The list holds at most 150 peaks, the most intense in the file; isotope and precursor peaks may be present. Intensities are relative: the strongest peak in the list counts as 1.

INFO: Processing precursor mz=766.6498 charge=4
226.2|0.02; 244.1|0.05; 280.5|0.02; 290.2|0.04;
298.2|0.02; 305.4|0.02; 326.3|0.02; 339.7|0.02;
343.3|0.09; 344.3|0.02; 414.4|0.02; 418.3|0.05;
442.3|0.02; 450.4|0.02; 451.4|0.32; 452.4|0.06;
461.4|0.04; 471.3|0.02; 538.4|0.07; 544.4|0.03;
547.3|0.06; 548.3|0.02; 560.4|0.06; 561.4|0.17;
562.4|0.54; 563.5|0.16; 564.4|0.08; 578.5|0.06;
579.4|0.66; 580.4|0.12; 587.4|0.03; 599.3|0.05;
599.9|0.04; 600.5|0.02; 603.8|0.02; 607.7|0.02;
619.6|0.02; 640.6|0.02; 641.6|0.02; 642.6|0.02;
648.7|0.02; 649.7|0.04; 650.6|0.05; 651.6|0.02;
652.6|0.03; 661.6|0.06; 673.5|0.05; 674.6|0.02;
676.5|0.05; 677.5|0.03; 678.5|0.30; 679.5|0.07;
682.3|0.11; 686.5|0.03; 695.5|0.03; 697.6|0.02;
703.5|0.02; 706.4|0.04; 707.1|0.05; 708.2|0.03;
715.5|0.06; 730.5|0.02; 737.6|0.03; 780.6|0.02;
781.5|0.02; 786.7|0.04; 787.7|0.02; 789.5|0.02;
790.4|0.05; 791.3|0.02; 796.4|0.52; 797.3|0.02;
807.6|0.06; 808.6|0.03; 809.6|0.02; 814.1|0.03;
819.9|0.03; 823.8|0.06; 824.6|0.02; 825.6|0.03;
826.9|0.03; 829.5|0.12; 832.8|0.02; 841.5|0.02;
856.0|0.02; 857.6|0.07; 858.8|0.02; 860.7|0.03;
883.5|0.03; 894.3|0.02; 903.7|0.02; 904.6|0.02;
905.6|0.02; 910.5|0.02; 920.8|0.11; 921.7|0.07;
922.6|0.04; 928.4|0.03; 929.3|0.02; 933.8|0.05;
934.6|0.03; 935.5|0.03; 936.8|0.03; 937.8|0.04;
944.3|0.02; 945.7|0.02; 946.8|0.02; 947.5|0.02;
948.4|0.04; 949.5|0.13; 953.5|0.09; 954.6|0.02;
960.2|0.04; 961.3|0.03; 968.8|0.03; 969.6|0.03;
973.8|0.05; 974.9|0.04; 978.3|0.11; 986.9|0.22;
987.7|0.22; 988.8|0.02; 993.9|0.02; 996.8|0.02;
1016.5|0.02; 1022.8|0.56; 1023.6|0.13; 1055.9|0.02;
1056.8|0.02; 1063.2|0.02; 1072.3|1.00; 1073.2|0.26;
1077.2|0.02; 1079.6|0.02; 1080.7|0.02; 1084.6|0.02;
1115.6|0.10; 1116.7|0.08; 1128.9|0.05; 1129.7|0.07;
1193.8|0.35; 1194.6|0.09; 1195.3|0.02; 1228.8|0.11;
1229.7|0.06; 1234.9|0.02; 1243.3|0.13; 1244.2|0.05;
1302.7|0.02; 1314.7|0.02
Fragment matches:
ion	m/z
y1	451.4
y2	579.4
y3	678.5
y4	807.6
b5	953.5
b14 2+	986.9
b15 2+	1022.8
b16 2+	1072.3
b18 2+	1193.8
b19 2+	1243.3
y2-H2O	561.4
y2-NH3	562.4
b14-H2O 2+	978.3
y1 isotope	452.4
y2-NH3 isotope	563.5
y2 isotope	580.4
y3 isotope	679.5
y4 isotope	808.6
b5 isotope	954.6
ID: (itraq8)-ENLYEYGESFIHSVAVNEVQK(itraq8)
Estimated confidence: almost certain
Modifications: an iTRAQ 8-plex tag on the N-terminus and an iTRAQ 8-plex tag on K21
Molecular formula: C124[13C]14H211N33[15N]2O43
Precursor error: -3.6 ppm
Explained intensity: 47%
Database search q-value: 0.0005
Precursor neutral mass: 3062.570 Da
Residues the ladder does not order: E1-E5, Y6-V14

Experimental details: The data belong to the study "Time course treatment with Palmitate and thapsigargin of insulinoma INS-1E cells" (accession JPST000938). The specimen is from Rattus rattus. Conditions of this sample: material: INS-1E insulinoma cells; strain: INS-1E. The peptides result from digestion with trypsin. Fragmentation: CID; instrument: LTQ Orbitrap Velos. MS2 resolution: low (0.5 m/z tolerance).